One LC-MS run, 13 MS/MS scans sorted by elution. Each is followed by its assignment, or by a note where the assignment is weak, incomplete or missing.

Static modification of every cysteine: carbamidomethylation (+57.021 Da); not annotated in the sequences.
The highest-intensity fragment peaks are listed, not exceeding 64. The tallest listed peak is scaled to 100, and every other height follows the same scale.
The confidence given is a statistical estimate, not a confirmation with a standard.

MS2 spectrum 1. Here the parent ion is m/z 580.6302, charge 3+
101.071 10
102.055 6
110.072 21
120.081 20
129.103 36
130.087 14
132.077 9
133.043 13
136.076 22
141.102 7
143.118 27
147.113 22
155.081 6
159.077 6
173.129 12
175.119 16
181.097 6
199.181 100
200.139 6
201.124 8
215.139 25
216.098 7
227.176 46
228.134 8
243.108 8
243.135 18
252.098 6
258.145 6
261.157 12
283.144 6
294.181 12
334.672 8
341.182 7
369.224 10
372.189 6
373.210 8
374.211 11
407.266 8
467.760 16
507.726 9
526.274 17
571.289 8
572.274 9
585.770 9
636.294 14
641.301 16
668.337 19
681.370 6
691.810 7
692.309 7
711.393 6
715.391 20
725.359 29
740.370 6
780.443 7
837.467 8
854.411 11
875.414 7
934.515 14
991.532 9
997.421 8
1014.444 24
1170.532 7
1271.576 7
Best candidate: LLLETGVCNVDHQNK [0.99]
Chemical formula: C73H122N22O25S | Theoretical neutral mass: 1738.8672 Da | Precursor mass error: +0.9 ppm | Bond coverage: 10 of 14 | Precursor neutral mass: 1738.869 Da
Marked peaks:
y1	147.11
y2	261.16
y4	526.27
y5	641.30
y6	740.37
y7	854.41
y8	1014.44
y8^2	507.73
y10	1170.53
y10^2	585.77
y11	1271.58
y11^2	636.29
b2	227.18
y1-H2O	129.10
y1-NH3	130.09
y3-NH3	372.19
y8-NH3	997.42
y12-H2O^2	691.81
y12-NH3^2	692.31
a2	199.18
internal TG	159.08
internal LE-CO	215.14
internal QN	243.11
internal LE	243.14
internal TGV	258.15
Imm-Q	101.07
Imm-E	102.06
Imm-H	110.07
Imm-C(cam)	133.04

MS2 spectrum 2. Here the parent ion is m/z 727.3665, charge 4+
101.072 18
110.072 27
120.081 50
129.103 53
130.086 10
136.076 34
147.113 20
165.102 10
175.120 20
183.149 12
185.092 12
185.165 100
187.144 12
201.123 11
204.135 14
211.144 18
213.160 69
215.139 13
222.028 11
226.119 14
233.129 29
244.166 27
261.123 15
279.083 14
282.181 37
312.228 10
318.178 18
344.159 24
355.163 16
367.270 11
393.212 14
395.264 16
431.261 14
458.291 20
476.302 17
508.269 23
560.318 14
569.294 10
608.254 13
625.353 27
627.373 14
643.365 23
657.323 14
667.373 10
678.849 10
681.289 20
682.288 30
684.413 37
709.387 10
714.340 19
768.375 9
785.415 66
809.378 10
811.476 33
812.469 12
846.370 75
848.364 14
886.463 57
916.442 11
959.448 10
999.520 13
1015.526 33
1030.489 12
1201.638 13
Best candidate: IVQTYHVNM[+15.9949]AGTNPYTTITPQEINGK [0.90]
Chemical formula: C127H200N34O42S | Theoretical neutral mass: 2905.4280 Da | Precursor mass error: +3.1 ppm | Bond coverage: 8 of 25 | Precursor neutral mass: 2905.437 Da
Marked peaks:
y1	147.11
y2	204.14
y3	318.18
y4	431.26
y7	785.42
y7^2	393.21
y8	886.46
y11	1201.64
b2	213.16
y1-H2O	129.10
y1-NH3	130.09
b12-H2O^2	657.32
b13-H2O^2	714.34
a2	185.17
internal AGTN	344.16
internal PQE	355.16
Imm-Q	101.07
Imm-H	110.07
Imm-Y	136.08

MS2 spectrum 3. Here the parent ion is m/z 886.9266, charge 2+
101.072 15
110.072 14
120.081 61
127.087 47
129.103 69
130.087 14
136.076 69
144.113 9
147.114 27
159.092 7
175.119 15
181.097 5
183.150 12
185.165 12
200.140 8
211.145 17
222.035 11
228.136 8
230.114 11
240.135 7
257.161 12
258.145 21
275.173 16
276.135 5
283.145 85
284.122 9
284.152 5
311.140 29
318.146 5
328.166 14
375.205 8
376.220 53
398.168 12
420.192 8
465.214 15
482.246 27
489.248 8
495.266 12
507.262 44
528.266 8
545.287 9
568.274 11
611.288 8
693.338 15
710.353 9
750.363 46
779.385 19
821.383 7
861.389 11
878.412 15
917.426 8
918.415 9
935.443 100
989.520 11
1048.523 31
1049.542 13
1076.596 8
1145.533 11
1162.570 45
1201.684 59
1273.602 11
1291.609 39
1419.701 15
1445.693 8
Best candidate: [+43.0058]-FYKENLGQGWMTQK [0.98]
Chemical formula: C80H117N21O23S | Theoretical neutral mass: 1771.8352 Da | Precursor mass error: +1.9 ppm | Bond coverage: 12 of 13 | Precursor neutral mass: 1771.839 Da
Marked peaks:
y1	147.11
y2	275.17
y3	376.22
y4	507.26
y5	693.34
y6	750.36
y7	878.41
y8	935.44
y9	1048.52
y10	1162.57
y11	1291.61
y12	1419.70
y12^2	710.35
b3	482.25
b4	611.29
y1-H2O	129.10
y1-NH3	130.09
y2-H2O	257.16
y2-NH3	258.15
y4-H2O	489.25
y7-NH3	861.39
y8-H2O	917.43
y8-NH3	918.42
y10-NH3	1145.53
y11-H2O	1273.60
b3-NH3	465.21
b6-NH3	821.38
internal NL-CO	200.14
internal NL	228.14
internal TQ	230.11
Imm-Q	101.07
Imm-F	120.08
Imm-Y	136.08
Imm-W	159.09

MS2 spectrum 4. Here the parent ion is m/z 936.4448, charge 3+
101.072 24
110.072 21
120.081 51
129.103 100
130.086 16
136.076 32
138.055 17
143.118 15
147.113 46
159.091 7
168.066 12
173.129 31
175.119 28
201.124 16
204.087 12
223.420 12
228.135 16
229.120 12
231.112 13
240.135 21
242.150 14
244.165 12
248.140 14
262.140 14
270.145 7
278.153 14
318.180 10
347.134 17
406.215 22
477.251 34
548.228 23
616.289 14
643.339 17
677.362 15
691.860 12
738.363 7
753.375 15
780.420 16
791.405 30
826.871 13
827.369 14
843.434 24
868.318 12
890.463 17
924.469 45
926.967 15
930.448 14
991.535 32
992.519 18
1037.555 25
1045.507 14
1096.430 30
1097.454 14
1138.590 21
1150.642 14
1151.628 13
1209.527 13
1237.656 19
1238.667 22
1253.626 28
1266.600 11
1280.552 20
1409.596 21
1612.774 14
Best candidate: QFDQDHNLDLAEKDFTVNTVAGAMK [0.90]
Chemical formula: C121H187N33O42S | Theoretical neutral mass: 2806.3232 Da | Precursor mass error: -3.8 ppm | Bond coverage: 11 of 24 | Precursor neutral mass: 2806.313 Da
Marked peaks:
y1	147.11
y2	278.15
y4	406.22
y5	477.25
y7	677.36
y8	791.41
y9	890.46
y10	991.54
y11	1138.59
y12	1253.63
y23^2	1266.60
y1-H2O	129.10
y1-NH3	130.09
b7-NH3	868.32
b9-NH3	1096.43
b9-H2O^2	548.23
b10-NH3	1209.53
b11-NH3	1280.55
b12-NH3	1409.60
b14-NH3^2	826.87
a1	101.07
a2	248.14
precursor-H2O^3	930.45
internal TV-CO	173.13
internal TV	201.12
internal NL	228.14
internal LD	229.12
Imm-H	110.07
Imm-F	120.08
b14-NH3^2 13C	827.37

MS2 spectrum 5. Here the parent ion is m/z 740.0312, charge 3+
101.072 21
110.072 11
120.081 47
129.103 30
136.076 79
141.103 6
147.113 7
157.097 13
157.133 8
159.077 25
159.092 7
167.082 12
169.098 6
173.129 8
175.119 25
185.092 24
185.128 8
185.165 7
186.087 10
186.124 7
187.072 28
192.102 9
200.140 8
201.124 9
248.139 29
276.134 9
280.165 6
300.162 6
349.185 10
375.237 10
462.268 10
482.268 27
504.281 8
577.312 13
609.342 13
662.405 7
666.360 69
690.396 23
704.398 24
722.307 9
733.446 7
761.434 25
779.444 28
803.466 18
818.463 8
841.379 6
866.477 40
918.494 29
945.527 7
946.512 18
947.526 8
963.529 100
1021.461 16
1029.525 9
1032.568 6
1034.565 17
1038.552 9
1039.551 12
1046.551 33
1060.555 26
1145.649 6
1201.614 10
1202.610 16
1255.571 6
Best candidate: DALDSGKYNGYAPSIGFLSSR [0.99]
Chemical formula: C98H148N26O33 | Theoretical neutral mass: 2217.0702 Da | Precursor mass error: +0.7 ppm | Bond coverage: 11 of 20 | Precursor neutral mass: 2217.072 Da
Marked peaks:
y1	175.12
y3	349.19
y4	462.27
y5	609.34
y6	666.36
y7	779.44
y8	866.48
y9	963.53
y9^2	482.27
y10	1034.57
b2	187.07
b10	1021.46
b12	1255.57
y7-H2O	761.43
y9-H2O	945.53
a2	159.08
internal AP-CO	141.10
internal PS-CO	157.10
internal AL-CO	157.13
internal PS-H2O	167.08
internal AP	169.10
internal SI-CO	173.13
internal PS	185.09
internal AL	185.13
internal GK	186.12
internal SI	201.12
Imm-F	120.08
Imm-Y	136.08

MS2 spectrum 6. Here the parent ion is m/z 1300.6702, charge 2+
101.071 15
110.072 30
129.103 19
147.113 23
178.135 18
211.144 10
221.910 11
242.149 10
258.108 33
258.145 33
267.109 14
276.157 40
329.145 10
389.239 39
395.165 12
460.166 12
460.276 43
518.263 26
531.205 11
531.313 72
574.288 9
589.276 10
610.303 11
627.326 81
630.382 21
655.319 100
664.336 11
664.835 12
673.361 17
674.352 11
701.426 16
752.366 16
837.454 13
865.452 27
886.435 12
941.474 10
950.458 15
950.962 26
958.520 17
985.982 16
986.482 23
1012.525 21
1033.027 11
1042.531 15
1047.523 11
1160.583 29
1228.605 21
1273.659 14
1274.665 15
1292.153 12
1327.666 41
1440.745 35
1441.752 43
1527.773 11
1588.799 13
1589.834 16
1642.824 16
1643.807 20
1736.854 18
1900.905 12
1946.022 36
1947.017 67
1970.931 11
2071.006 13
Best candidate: LFQEHPIFSEVISDQEAVAAIEK [0.99]
Chemical formula: C118H182N28O38 | Theoretical neutral mass: 2599.3170 Da | Precursor mass error: +3.4 ppm | Bond coverage: 17 of 22 | Precursor neutral mass: 2599.326 Da
Marked peaks:
y1	147.11
y2	276.16
y3	389.24
y4	460.28
y5	531.31
y6	630.38
y7	701.43
y9	958.52
y11	1160.58
y12	1273.66
y15	1588.80
y18	1946.02
b4	518.26
b5	655.32
b6	752.37
b7	865.45
b8	1012.53
b10	1228.61
b11	1327.67
b11^2	664.34
b12	1440.75
b13	1527.77
b14	1642.82
b16^2	950.46
b17	1970.93
b17^2	985.98
y1-H2O	129.10
y2-H2O	258.15
y19-H2O^2	1033.03
a5	627.33
precursor-NH3^2	1292.15
internal PI	211.14
internal AVA	242.15
internal QE	258.11
internal EH	267.11
internal QEA	329.15
internal QEH	395.17
internal SDQE	460.17
internal PIFSE	574.29
Imm-Q	101.07
Imm-H	110.07
b11^2 13C	664.84
b16^2 13C	950.96
b17^2 13C	986.48
y12 13C	1274.67
b12 13C	1441.75
y18 13C	1947.02

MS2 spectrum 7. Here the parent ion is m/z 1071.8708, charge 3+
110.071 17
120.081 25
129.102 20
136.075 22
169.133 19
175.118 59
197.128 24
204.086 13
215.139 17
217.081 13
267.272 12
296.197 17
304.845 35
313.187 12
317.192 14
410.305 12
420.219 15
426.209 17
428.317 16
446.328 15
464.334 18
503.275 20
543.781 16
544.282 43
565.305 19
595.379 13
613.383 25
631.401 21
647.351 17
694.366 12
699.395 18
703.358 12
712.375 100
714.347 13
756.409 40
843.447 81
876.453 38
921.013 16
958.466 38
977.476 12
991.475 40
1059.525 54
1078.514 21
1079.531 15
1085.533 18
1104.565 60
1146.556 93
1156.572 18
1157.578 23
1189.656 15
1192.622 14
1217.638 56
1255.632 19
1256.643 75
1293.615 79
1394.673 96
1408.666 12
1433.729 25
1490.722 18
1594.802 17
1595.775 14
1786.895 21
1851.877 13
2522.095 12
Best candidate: GRPDLYTSTLITDGQSLTFSTDSGPVWAAR picked at isotope +1 [0.90]
Chemical formula: C141H218N38O48 | Theoretical neutral mass: 3211.5786 Da | Bond coverage: 18 of 29 | Precursor neutral mass: 3212.591 Da (M+1 peak)
Marked peaks:
y1	175.12
y3	317.19
y4	503.28
y6	699.40
y7	756.41
y8	843.45
y9	958.47
y10	1059.53
y11	1146.56
y12	1293.62
y13	1394.67
y15	1594.80
b4	426.21
b9	991.48
b10	1104.57
b11	1217.64
b13	1433.73
b14	1490.72
b10-H2O^2	543.78
b10-NH3^2	544.28
a11	1189.66
internal PV-CO	169.13
internal PV	197.13
internal TL	215.14
internal TD	217.08
Imm-F	120.08
Imm-Y	136.08

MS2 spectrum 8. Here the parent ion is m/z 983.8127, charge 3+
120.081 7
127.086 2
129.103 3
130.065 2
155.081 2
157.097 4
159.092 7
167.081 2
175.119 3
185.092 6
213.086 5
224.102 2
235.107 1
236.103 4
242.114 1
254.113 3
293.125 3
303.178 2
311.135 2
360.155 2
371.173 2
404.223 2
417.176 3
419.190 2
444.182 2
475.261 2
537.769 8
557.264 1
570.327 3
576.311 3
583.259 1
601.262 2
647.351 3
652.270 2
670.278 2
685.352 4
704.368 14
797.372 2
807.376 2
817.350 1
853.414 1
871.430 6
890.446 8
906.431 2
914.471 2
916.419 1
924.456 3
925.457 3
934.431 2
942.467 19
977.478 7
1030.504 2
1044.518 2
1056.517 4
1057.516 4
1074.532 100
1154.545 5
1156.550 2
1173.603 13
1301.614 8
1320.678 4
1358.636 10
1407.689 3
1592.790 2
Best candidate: KLQQ[+0.9840]ADWAPDFGPSSFVPSWGATATGAR [0.50]; or KLQ[+0.9840]QADWAPDFGPSSFVPSWGATATGAR [0.45]
Precursor neutral mass: 2948.416 Da
Marked peaks (top candidate):
y1	175.12
y3	303.18
y4	404.22
y5	475.26
y6	576.31
y7	647.35
y8	704.37
y9	890.45
y10	977.48
y11	1074.53
y11^2	537.77
y12	1173.60
y13	1320.68
y14	1407.69
b5	570.33
b6	685.35
b7	871.43
b8	942.47
b10	1154.55
b11	1301.61
b12	1358.64
y11-H2O	1056.52
y11-NH3	1057.52
b7-H2O	853.41
b8-H2O	924.46
a8	914.47
internal GP-CO	127.09
internal GP	155.08
internal PS-CO	157.10
internal PS-H2O	167.08
internal PS	185.09
internal PD	213.09
internal GPS-H2O	224.10
internal SF	235.11
internal GPS	242.11
internal PDF	360.16
internal PSW	371.17
internal PDFG	417.18
internal PSSF	419.19
internal PDFGPS	601.26
Imm-F	120.08
Imm-W	159.09

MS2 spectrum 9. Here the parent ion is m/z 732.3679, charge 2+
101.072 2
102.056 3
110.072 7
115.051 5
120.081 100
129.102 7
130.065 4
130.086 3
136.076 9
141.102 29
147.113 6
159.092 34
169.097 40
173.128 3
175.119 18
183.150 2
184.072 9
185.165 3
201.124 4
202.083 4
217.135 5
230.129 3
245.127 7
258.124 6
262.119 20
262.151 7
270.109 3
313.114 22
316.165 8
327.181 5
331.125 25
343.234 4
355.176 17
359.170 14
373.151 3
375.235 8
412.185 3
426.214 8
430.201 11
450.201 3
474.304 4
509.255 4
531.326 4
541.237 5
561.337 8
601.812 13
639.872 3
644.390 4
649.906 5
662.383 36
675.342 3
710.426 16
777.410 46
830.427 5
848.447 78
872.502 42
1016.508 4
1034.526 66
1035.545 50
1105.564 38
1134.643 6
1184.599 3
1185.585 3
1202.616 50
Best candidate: [+43.0058]-AFPAWADTSVLSR [0.99]
Chemical formula: C66H98N18O20 | Theoretical neutral mass: 1462.7205 Da | Precursor mass error: +0.5 ppm | Bond coverage: 12 of 12 | Precursor neutral mass: 1462.721 Da
Marked peaks:
y1	175.12
y2	262.15
y3	375.24
y4	474.30
y5	561.34
y6	662.38
y7	777.41
y8	848.45
y9	1034.53
y10	1105.56
y11	1202.62
y11^2	601.81
y12^2	675.34
b1	115.05
b2	262.12
b3	359.17
y2-NH3	245.13
y9-H2O	1016.51
y9-NH3^2	509.26
y11-H2O	1184.60
y11-NH3	1185.59
internal PA-CO	141.10
internal PA	169.10
internal LS-CO	173.13
internal LS	201.12
internal AW-CO	230.13
internal AW	258.12
internal FPA	316.17
internal PAW	355.18
internal WAD	373.15
internal PAWA	426.21
internal PAWAD	541.24
Imm-F	120.08
Imm-W	159.09

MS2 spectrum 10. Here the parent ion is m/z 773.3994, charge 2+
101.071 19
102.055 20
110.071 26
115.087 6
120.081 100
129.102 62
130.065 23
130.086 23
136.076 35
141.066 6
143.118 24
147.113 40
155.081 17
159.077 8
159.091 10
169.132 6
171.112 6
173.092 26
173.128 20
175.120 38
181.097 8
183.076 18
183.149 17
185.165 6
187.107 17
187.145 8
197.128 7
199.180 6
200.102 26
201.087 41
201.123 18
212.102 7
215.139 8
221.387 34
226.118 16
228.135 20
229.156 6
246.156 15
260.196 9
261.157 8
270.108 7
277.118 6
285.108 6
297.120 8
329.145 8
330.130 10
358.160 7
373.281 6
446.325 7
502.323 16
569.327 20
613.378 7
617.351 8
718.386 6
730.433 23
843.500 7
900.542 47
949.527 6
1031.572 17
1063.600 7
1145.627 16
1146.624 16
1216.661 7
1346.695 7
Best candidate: AQEANMGLLDEILK picked at isotope +1 [0.45]; or AQ[+0.9840]EANMGLLDEILK [0.40]; or something else [0.15]
Precursor neutral mass: 1544.784 Da (M+1 peak)
Marked peaks (top candidate):
y1	147.11
y2	260.20
y3	373.28
y4	502.32
y5	617.35
y6	730.43
y8	900.54
y9	1031.57
y10	1145.63
y11	1216.66
b2	200.10
b3	329.15
y1-H2O	129.10
y1-NH3	130.09
b2-NH3	183.08
internal LDE	358.16
Imm-Q	101.07
Imm-E	102.06
y10 13C	1146.62

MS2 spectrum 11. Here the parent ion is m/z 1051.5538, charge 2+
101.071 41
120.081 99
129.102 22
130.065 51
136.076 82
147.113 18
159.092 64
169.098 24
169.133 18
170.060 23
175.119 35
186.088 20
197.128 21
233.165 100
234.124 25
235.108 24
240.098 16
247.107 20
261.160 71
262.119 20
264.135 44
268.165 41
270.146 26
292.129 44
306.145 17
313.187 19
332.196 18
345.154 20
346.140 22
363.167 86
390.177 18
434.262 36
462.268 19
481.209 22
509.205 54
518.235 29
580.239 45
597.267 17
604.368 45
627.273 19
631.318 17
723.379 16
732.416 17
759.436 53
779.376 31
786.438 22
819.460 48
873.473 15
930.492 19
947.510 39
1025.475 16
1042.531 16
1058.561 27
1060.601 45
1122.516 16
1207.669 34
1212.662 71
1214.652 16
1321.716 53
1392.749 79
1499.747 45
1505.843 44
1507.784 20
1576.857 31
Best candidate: QYAYALANFIQSQGISSLK [0.99]
Chemical formula: C96H148N24O29 | Theoretical neutral mass: 2101.0844 Da | Precursor mass error: +4.1 ppm | Bond coverage: 13 of 18 | Precursor neutral mass: 2101.093 Da
Marked peaks:
y1	147.11
y4	434.26
y6	604.37
y8	819.46
y9	947.51
y10	1060.60
y11	1207.67
y12	1321.72
y13	1392.75
y14	1505.84
y15	1576.86
b2	292.13
b3	363.17
b5	597.27
y1-H2O	129.10
y9-NH3	930.49
b3-H2O	345.15
b3-NH3	346.14
b4-NH3	509.21
b5-NH3	580.24
b9-NH3	1025.48
a1	101.07
a2	264.14
internal AN	186.09
internal FI-CO	233.17
internal NF-CO	234.12
internal YA	235.11
internal FI	261.16
internal NF	262.12
internal AYA	306.15
Imm-F	120.08
Imm-Y	136.08

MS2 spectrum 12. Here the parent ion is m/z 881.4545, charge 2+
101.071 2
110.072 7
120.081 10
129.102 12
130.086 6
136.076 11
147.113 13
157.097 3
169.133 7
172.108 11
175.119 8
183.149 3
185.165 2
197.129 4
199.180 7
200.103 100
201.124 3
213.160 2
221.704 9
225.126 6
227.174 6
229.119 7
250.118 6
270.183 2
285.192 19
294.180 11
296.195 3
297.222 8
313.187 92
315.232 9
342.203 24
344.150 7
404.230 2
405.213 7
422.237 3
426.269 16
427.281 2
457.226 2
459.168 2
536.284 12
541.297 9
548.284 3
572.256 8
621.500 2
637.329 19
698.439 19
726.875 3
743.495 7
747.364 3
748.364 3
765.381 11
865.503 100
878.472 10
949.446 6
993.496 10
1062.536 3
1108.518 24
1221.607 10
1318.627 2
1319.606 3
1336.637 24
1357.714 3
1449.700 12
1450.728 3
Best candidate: [+43.0058]-GVLLDIDDLQTNQFK [0.99]
Chemical formula: C77H124N20O27 | Theoretical neutral mass: 1760.8945 Da | Precursor mass error: -0.0 ppm | Bond coverage: 13 of 14 | Precursor neutral mass: 1760.894 Da
Marked peaks:
y1	147.11
y2	294.18
y3	422.24
y4	536.28
y5	637.33
y6	765.38
y7	878.47
y8	993.50
y9	1108.52
y10	1221.61
y11	1336.64
y12	1449.70
b2	200.10
b3	313.19
b4	426.27
b5	541.30
y1-H2O	129.10
y1-NH3	130.09
y3-H2O	404.23
y3-NH3	405.21
y6-NH3	748.36
y11-H2O	1318.63
y11-NH3	1319.61
b13-H2O	1450.73
a2	172.11
a3	285.19
internal VL-CO	185.17
internal LL-CO	199.18
internal LD-CO	201.12
internal VL	213.16
internal LL	227.17
internal LD	229.12
internal LLD	342.20
internal LDID	457.23
internal DIDD	459.17
Imm-Q	101.07
Imm-F	120.08

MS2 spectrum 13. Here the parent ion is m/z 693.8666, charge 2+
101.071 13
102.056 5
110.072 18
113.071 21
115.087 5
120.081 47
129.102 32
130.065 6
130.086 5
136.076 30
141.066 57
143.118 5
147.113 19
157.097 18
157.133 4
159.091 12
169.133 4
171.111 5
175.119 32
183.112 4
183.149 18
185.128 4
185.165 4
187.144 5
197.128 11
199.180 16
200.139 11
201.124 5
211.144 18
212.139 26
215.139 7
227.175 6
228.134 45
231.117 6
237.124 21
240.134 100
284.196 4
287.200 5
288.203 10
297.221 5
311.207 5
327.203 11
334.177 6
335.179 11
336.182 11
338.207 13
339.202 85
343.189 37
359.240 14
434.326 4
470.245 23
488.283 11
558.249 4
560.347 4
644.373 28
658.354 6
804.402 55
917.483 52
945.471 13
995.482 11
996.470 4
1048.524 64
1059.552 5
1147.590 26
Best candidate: [+43.0058]-PVVMLCGVEAIR [0.99]
Chemical formula: C59H103N17O17S2 | Theoretical neutral mass: 1385.7159 Da | Precursor mass error: +2.0 ppm | Bond coverage: 10 of 11 | Precursor neutral mass: 1385.719 Da
Marked peaks:
y1	175.12
y2	288.20
y3	359.24
y4	488.28
y6	644.37
y7	804.40
y8	917.48
y9	1048.52
y10	1147.59
b1	141.07
b2	240.13
b3	339.20
b4	470.25
a1	113.07
a2	212.14
a3	311.21
internal GV-CO	129.10
internal GV	157.10
internal AI-CO	157.13
internal AI	185.13
internal VM	231.12
Imm-E	102.06

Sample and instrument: The origin of the sample is Homo sapiens. Sample details: material: liver tissue; method: LC-MS/MS, Q Exactive HF. Proteins were proteolysed with trypsin. The fragments were produced by HCD.